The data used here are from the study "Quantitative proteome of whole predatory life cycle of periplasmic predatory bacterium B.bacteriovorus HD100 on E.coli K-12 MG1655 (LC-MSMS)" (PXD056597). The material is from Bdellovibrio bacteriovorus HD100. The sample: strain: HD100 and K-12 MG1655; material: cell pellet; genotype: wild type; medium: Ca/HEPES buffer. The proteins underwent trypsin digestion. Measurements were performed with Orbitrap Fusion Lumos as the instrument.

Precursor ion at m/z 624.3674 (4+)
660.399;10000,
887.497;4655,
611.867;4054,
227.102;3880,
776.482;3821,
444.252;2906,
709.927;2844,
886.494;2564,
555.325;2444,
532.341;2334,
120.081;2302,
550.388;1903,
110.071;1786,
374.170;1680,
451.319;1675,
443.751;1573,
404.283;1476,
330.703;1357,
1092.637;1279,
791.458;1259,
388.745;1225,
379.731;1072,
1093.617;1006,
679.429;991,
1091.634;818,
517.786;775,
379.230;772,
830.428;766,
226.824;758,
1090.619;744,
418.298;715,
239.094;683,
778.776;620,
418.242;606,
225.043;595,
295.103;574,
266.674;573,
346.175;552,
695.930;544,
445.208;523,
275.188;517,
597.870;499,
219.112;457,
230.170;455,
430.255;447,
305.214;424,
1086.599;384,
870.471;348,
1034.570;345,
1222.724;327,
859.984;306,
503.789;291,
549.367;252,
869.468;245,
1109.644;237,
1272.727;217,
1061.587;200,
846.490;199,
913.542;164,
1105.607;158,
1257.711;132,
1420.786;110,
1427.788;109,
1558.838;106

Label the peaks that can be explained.
b6++ 660.399 | b5++ 611.867 | int(PE) 227.102 | y4 776.482 | b7++ 709.927 | b4++ 555.325 | y2 550.388 | immonium H 110.071 | y1 451.319 | b8++ 791.458 | y4++ 388.745 | y3 679.429 | b4-H2O 1091.634 | tag ion 305.214 | b5 1222.724 | b9++ 859.984 | b4 1109.644 | y8 1272.727 | y5 913.542

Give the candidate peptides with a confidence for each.
* [+304.2071]-ENK[+304.2071]EIPVYHPEVK[+304.2071] - 0.99

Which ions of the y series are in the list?
y1, y2, y3, y4, y5 and y8.